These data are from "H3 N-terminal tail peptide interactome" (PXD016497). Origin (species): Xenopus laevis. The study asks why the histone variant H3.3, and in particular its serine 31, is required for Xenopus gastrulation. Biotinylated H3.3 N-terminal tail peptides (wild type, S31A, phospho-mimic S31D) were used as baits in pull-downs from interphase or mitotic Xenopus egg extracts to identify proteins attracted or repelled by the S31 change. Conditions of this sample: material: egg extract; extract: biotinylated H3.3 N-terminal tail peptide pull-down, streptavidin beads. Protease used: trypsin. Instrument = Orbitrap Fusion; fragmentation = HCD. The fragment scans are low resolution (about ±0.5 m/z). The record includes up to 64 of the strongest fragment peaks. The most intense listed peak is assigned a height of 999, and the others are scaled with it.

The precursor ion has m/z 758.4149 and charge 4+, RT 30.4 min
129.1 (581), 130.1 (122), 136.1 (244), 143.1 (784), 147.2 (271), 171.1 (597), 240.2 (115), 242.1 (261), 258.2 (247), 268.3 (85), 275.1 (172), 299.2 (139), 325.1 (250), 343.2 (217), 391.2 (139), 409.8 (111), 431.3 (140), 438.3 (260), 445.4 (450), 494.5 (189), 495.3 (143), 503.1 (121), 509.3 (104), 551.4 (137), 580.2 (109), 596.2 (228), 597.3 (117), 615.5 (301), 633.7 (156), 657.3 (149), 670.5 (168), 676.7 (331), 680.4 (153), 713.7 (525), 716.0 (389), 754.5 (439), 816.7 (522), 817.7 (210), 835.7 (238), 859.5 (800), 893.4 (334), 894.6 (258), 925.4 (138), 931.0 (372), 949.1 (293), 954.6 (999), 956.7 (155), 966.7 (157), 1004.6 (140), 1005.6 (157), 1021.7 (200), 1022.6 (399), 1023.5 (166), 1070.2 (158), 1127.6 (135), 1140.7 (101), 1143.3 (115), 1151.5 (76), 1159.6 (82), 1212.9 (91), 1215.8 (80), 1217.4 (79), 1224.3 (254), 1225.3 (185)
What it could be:
1. AVATIKPAHVLQEKEEQHQIAISAYQK - 0.99
PTMs: none; Elemental formula: C135H220N38O41; Calculated monoisotopic mass: 3029.6298 Da; Error: +0.2 ppm; Share of listed intensity explained: 59%; Bonds covered: 15 of 26; Stretches of unproven order: A1-V2, P7-H9, V10-L11, E13-H18, I20-I22
What each peak is: y1-H2O (129.1); imm Y (136.1); a2 (143.1); y1 (147.2); b2 (171.1); b3 (242.1); y2 (275.1); b4-H2O (325.1); b4 (343.2); y3 (438.3); b9^2 (445.4); y4 (509.3); b11^2 (551.4); y5 (596.2); y5 isotope (597.3); b12^2 (615.5); b19^3 (713.7); y21^3 (816.7); y22^3 (859.5); y8 (893.4); y24^3 (931.0); y25^3 (954.6); y9-NH3 (1004.6); b18^2 (1005.6); y9 (1021.7); y21^2 (1224.3)